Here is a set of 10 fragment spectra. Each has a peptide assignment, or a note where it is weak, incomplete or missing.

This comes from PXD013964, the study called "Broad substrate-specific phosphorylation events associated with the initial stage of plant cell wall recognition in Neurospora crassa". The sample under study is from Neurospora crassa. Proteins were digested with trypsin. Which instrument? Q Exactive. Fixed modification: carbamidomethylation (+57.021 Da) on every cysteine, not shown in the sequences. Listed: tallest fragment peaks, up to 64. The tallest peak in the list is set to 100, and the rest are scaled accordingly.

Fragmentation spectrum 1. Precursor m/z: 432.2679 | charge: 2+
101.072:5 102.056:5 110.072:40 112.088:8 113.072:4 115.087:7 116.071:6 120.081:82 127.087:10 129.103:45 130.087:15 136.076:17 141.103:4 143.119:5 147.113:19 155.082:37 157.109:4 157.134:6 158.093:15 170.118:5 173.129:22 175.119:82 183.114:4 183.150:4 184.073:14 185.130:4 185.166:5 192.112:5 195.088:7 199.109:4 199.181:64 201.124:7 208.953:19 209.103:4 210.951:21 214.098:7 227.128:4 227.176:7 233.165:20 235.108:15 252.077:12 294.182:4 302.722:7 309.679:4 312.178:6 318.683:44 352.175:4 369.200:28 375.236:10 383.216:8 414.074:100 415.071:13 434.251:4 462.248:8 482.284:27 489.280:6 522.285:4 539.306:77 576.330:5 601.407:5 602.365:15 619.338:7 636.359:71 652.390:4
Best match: LIPGIGHR as its M+1 isotope
P(correct): 90%
Marked peaks:
| m/z | ion |
|---|---|
| 175.119 | y1 |
| 312.178 | y2 |
| 369.200 | y3 |
| 482.284 | y4 |
| 539.306 | y5 |
| 636.359 | y6 |
| 318.683 | y6++ |
| 227.176 | b2 |
| 157.109 | y1-H2O |
| 158.093 | y1-NH3 |
| 352.175 | y3-NH3 |
| 619.338 | y6-NH3 |
| 199.181 | a2 |
| 127.087 | internal PG-CO |
| 155.082 | internal PG |
| 195.088 | internal GH |
| 462.248 | internal PGIGH |
| 110.072 | immonium H |
| 112.088 | immonium R-NH3 |

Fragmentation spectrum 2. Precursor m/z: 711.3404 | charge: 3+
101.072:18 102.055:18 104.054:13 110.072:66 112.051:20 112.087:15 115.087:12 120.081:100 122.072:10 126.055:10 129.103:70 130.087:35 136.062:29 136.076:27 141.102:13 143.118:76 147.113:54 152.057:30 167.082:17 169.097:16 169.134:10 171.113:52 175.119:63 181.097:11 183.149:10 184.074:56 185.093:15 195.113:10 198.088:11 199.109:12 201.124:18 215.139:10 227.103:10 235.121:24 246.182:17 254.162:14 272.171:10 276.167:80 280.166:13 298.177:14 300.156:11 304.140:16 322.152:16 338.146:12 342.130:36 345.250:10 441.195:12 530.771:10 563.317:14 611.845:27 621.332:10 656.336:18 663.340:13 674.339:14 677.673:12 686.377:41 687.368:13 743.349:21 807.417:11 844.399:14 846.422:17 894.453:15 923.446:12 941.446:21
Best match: not identified

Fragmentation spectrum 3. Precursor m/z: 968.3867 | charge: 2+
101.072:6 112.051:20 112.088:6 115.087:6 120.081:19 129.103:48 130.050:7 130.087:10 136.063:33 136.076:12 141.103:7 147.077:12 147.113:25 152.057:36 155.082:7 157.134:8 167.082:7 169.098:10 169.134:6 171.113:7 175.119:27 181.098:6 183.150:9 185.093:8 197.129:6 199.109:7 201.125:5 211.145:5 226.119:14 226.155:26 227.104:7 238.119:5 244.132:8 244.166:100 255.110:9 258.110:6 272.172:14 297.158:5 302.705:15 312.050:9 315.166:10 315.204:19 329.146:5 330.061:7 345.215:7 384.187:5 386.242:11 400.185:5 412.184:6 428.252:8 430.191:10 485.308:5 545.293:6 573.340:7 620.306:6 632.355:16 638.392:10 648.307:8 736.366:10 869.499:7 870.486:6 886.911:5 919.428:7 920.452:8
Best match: (+42.01)-SAGPGSGS(+79.97)GGGS(+79.97)AGGGKFNPK
P(correct): 30%
Other contenders: (+42.01)-SAGPGS(+79.97)GSGGGS(+79.97)AGGGKFNPK (20%); (+42.01)-SAGPGS(+79.97)GS(+79.97)GGGSAGGGKFNPK (10%); anything else (40%)
The peaks do not settle the modification site.
Marked peaks (best match):
| m/z | ion |
|---|---|
| 147.113 | y1 |
| 244.166 | y2 |
| 130.050 | b1 |
| 258.110 | b3 |
| 412.184 | b5 |
| 129.103 | y1-H2O |
| 130.087 | y1-NH3 |
| 226.155 | y2-H2O |
| 384.187 | a5 |
| 226.119 | internal AGP |
| 120.081 | immonium F |

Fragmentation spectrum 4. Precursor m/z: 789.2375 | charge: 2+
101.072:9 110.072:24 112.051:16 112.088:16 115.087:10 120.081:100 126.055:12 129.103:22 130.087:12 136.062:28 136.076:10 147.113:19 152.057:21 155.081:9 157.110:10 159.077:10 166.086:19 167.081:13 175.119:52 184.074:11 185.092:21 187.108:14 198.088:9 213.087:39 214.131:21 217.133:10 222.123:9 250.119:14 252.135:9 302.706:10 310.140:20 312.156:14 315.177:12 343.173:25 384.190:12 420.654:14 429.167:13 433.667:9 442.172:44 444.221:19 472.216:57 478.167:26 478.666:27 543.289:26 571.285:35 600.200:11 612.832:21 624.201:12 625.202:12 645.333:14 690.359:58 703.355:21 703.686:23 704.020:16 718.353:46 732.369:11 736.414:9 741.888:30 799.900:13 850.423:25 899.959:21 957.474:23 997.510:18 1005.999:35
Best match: unassigned

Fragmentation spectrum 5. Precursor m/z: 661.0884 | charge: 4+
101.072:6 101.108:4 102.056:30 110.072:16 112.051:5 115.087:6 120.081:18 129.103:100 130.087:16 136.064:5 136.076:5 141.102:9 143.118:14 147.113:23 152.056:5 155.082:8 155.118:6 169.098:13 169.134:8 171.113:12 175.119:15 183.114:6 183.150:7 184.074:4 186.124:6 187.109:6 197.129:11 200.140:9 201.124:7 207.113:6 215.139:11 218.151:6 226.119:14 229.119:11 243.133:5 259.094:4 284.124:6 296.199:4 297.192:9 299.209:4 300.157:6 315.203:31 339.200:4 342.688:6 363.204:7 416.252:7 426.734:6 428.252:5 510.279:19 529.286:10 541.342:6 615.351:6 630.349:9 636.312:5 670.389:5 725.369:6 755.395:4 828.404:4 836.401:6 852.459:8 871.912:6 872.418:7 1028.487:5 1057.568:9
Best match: not identified

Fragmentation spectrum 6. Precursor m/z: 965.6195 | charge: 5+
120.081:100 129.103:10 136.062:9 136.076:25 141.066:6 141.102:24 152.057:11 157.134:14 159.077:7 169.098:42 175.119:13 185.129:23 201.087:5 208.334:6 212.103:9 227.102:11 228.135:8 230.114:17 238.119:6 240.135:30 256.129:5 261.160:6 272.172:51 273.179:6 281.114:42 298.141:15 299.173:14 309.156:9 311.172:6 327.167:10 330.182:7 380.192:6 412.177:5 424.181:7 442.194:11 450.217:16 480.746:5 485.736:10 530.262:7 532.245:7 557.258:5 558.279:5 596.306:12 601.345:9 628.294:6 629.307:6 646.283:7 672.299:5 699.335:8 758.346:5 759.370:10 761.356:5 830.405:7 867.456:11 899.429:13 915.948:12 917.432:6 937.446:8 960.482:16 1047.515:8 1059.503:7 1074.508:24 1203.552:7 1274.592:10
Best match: no reliable match

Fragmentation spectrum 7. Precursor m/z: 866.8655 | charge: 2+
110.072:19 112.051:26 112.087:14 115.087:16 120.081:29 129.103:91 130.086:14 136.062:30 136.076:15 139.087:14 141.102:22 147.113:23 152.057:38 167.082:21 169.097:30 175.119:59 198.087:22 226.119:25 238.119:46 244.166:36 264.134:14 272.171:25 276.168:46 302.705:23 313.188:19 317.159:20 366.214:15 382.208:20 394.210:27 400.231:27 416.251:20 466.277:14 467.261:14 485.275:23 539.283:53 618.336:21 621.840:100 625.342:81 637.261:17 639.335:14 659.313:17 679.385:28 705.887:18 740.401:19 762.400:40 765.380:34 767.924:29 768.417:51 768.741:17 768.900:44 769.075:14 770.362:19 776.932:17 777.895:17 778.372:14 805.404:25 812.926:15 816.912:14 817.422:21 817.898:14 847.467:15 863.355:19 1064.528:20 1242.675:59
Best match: unidentified

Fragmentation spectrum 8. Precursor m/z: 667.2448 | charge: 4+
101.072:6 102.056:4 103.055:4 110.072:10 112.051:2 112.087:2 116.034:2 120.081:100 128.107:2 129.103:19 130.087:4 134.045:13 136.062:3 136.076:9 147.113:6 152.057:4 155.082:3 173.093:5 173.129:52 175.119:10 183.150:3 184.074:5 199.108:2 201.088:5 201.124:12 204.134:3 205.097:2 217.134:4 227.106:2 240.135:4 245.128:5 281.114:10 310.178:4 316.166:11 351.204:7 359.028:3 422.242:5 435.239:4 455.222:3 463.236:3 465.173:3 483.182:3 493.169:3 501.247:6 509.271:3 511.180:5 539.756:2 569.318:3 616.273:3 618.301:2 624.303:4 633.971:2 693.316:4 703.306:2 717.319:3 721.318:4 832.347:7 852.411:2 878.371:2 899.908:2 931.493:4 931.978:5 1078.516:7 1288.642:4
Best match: no reliable match

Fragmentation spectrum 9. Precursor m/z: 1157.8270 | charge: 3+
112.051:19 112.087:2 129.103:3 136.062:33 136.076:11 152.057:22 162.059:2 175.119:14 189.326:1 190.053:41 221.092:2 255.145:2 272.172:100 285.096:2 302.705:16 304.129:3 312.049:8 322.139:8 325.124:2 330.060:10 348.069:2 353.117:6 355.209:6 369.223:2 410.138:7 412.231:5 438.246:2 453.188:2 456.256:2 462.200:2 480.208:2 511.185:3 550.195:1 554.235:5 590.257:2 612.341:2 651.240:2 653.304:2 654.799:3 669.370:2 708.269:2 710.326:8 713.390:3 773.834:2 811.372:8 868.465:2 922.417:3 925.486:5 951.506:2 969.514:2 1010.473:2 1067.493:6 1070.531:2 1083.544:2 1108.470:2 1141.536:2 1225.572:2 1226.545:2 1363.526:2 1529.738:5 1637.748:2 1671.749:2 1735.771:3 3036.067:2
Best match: unidentified

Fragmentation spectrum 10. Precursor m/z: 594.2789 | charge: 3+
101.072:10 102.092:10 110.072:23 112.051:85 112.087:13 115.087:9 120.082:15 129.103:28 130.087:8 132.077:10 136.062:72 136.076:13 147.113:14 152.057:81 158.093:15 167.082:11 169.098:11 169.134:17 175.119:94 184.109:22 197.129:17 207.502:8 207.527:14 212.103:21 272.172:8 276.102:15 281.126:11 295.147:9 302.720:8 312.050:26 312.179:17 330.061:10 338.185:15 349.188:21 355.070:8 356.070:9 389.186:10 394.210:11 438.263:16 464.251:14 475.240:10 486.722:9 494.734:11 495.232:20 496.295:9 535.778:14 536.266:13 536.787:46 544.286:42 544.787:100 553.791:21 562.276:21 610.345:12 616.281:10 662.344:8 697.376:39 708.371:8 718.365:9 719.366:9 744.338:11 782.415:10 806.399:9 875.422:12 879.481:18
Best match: no peptide assigned